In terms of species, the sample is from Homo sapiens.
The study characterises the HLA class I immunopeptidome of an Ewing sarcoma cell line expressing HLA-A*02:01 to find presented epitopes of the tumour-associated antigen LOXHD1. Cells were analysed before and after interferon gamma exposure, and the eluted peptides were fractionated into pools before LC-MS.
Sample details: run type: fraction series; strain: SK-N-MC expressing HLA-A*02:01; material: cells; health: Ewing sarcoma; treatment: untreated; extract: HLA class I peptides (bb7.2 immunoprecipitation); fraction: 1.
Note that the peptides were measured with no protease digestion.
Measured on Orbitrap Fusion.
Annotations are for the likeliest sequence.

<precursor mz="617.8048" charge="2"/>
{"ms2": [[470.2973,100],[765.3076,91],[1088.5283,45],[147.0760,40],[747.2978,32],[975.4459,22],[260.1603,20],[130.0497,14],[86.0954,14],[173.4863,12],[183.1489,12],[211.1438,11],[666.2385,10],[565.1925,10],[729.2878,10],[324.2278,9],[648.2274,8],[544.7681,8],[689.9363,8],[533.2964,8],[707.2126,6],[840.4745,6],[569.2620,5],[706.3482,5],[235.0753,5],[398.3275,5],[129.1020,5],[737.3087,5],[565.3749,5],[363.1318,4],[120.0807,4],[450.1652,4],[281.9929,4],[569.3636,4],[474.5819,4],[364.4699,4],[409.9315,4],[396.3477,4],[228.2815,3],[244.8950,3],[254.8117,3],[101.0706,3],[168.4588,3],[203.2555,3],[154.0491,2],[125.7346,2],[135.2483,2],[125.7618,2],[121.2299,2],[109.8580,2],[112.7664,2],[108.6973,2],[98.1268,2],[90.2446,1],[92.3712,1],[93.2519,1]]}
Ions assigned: [(147.0760, "y1"), (260.1603, "y2"), (470.2973, "y4"), (569.3636, "y5"), (235.0753, "b2"), (363.1318, "b3"), (450.1652, "b4"), (565.1925, "b5"), (666.2385, "b6"), (765.3076, "b7"), (975.4459, "b9"), (1088.5283, "b10"), (130.0497, "y1-NH3"), (648.2274, "b6-H2O"), (747.2978, "b7-H2O"), (737.3087, "a7"), (183.1489, "int(PL-CO)"), (211.1438, "int(PL)"), (324.2278, "int(PLL)"), (86.0954, "imm. L/I"), (101.0706, "imm. Q")]
Candidates:
* SM(+15.99)QSDTVPLLQ, probability 99%
Calculated monoisotopic mass: 1233.5911 Da | Share of listed intensity explained: 76% | Bonds covered: 8 of 10 | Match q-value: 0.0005 | Organism: Homo sapiens | Residues whose order the peaks leave open: S1-M2, P8-L9